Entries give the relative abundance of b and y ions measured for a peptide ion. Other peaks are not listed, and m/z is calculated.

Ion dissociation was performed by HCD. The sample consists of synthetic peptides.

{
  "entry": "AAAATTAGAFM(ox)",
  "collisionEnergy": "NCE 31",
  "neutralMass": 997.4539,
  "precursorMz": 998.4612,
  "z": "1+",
  "x": [143.08,166.05,214.12,285.16,313.12,384.16,386.20,441.18,487.25,512.22,558.29,613.27,615.31,686.35,714.31,833.42],
  "intensity": [400,3899,2100,2400,10000,900,1300,3301,1801,3601,900,1700,2700,1400,700,500],
  "ion": ["b2","y1","b3","b4","y2","y3","b5","y4","b6","y5","b7","y6","b8","b9","y7","b10"]
}

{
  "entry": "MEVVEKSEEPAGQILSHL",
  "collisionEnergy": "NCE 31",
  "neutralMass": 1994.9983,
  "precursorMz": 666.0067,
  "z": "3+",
  "x": [132.10,261.09,269.16,356.19,360.16,459.23,468.27,469.28,579.77,582.36,588.27,704.88,710.42,767.44,769.40,803.40,818.93,838.48,868.46,932.44,932.99,935.53,1061.48,1064.57,1193.62,1280.65],
  "intensity": [900,10000,2800,2900,3501,700,5098,3201,500,2400,400,1500,600,3501,1600,700,2000,2000,3301,500,1500,4399,2400,600,500,1500],
  "ion": ["y1","b2","y2","y3","b3","b4","y9^2+","y4","b10^2+","y5","b5","y13^2+","y6","y7","y14^2+","b7","y15^2+","y8","y16^2+","b8","y17^2+","y9","b9","y10","y11","y12"]
}

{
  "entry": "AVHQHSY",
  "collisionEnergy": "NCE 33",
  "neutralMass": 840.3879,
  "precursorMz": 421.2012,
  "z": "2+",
  "x": [171.11,182.08,269.11,287.15,308.17,330.66,336.15,385.68,406.17,436.23,534.23,573.29,671.29],
  "intensity": [2300,7700,6201,2300,3000,800,10000,1500,6802,2500,1899,1899,5000],
  "ion": ["b2","y1","y2","b5^2+","b3","b6^2+","y5^2+","y6^2+","y3","b4","y4","b5","y5"]
}

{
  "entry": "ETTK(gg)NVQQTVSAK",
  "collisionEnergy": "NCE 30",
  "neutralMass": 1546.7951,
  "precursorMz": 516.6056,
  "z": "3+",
  "x": [147.11,218.15,231.10,305.18,317.18,394.20,404.25,430.75,458.23,505.30,522.26,574.28,608.84,633.36,659.36,688.33,709.88,761.42,787.39,860.48,915.45,974.53],
  "intensity": [1300,1100,700,4700,100,400,2600,400,800,5698,100,200,800,10000,2100,400,300,5098,500,800,200,1000],
  "ion": ["y1","y2","b2","y3","y6^2+","b6^2+","y4","y8^2+","b7^2+","y5","b8^2+","b4","y10^2+","y6","y11^2+","b5","y12^2+","y7","b6","y8","b7","y9"]
}

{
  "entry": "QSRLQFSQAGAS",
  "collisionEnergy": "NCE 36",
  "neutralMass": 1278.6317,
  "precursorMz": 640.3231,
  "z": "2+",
  "x": [106.05,177.09,216.10,234.11,305.15,372.20,380.71,424.22,485.28,488.25,523.77,552.28,613.34,760.41,847.44,975.50,1046.54,1103.56,1151.58],
  "intensity": [3401,4800,9600,500,1500,3799,2200,2900,2900,2200,2400,700,9902,7500,10000,9600,3501,5400,500],
  "ion": ["y1","y2","b2","y3","y4","b3","b6^2+","b7^2+","b4","b8^2+","b9^2+","b10^2+","b5","b6","b7","b8","b9","b10","y11"]
}

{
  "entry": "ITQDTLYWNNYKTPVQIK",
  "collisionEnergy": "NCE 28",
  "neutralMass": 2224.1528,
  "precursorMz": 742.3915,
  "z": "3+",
  "x": [147.11,215.14,260.20,584.38,602.84,685.42,695.88,777.41,833.95,884.48,941.99,1006.02,1056.54,1204.67],
  "intensity": [3333,4167,1666,2500,833,2500,3333,9165,2500,4167,10000,5000,4167,833],
  "ion": ["y1","b2","y2","y5","y10^2+","y6","y11^2+","y12^2+","y13^2+","y14^2+","y15^2+","y16^2+","y17^2+","y10"]
}

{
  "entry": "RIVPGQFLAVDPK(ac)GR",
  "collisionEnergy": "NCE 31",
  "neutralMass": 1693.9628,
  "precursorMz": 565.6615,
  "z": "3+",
  "x": [175.12,232.14,233.66,250.15,307.67,326.20,369.26,399.73,456.28,491.80,499.30,523.34,614.33,615.34,651.39,713.39,784.43,798.46,897.52,911.55,982.58,1044.58,1196.68],
  "intensity": [200,200,100,1100,400,900,2000,1700,700,200,10000,1100,3301,400,6802,3401,6001,7100,1500,1000,1600,600,200],
  "ion": ["y1","y2","b4^2+","y4^2+","y5^2+","b6^2+","b3","b7^2+","b8^2+","b9^2+","y4","b5","y5","y11^2+","b6","y6","y7","b7","y8","b8","b9","y9","b11"]
}

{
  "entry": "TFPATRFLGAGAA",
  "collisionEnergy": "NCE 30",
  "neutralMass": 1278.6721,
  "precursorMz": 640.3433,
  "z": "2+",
  "x": [161.09,218.11,249.12,289.15,346.18,432.24,459.26,496.27,516.29,531.79,560.30,595.82,606.32,674.36,762.43,821.43,863.47,934.51,991.54,1031.56,1062.57,1119.59,1190.63],
  "intensity": [7178,4358,769,1282,2949,641,1025,2051,513,1025,2949,1154,385,1538,2435,1794,2949,6797,3462,641,6411,10000,1025],
  "ion": ["y2","y3","b2","y4","b3","y9^2+","y6","b9^2+","y11^2+","b10^2+","b11^2+","b12^2+","y7","b6","y8","b7","y9","b8","b9","y11","b10","b11","b12"]
}

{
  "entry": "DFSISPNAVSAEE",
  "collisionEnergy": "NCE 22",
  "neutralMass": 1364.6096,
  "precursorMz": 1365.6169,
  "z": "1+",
  "x": [550.25,761.35,816.37,832.38,903.41,931.45,1016.49,1018.48,1089.52,1103.52,1218.56],
  "intensity": [600,300,10000,2200,7002,7202,800,1300,2200,1200,2600],
  "ion": ["b5","b7","y8","b8","y9","b9","y10","b10","b11","y11","b12"]
}

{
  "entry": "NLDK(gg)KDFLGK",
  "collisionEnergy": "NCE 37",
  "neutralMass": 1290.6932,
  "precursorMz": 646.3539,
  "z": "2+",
  "x": [147.11,204.13,228.13,317.22,343.16,464.29,475.28,532.79,579.31,585.30,589.33,707.41,828.42,949.55,975.49,1064.57,1088.57],
  "intensity": [2700,10000,2100,2300,500,2700,1200,1100,3000,700,1300,3201,600,1400,500,2600,400],
  "ion": ["y1","y2","b2","y3","b3","y4","y7^2+","y8^2+","y5","b4","y9^2+","y6","b6","y7","b7","y8","b8"]
}

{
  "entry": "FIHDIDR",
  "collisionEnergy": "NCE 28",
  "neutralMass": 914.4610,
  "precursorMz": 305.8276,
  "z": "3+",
  "x": [175.12,199.61,257.13,290.15,328.16,384.70,398.22,403.23,513.25,518.26,655.32],
  "intensity": [2000,100,100,1500,10000,1100,300,2000,200,6499,1200],
  "ion": ["y1","b3^2+","b4^2+","y2","y5^2+","y6^2+","b3","y3","b4","y4","y5"]
}

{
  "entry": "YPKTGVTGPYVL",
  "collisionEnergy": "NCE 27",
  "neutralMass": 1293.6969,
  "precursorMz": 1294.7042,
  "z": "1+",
  "x": [261.12,490.27,547.29,646.36,649.36,747.40,748.42,804.43,805.45,1034.59,1064.54,1163.61],
  "intensity": [1300,2500,1700,9199,2100,7598,9702,4399,10000,2300,1400,3101],
  "ion": ["b2","b4","b5","b6","y6","b7","y7","b8","y8","y10","b10","b11"]
}

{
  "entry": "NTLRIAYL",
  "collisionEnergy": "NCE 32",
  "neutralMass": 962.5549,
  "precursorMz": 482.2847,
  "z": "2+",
  "x": [132.10,216.10,243.15,295.17,299.69,335.21,485.28,598.37,635.39,669.40,748.47,832.47,849.52],
  "intensity": [5200,1400,400,3799,400,400,2500,2100,3101,10000,8101,5801,2000],
  "ion": ["y1","b2","b4^2+","y2","b5^2+","b6^2+","b4","b5","y5","b6","y6","b7","y7"]
}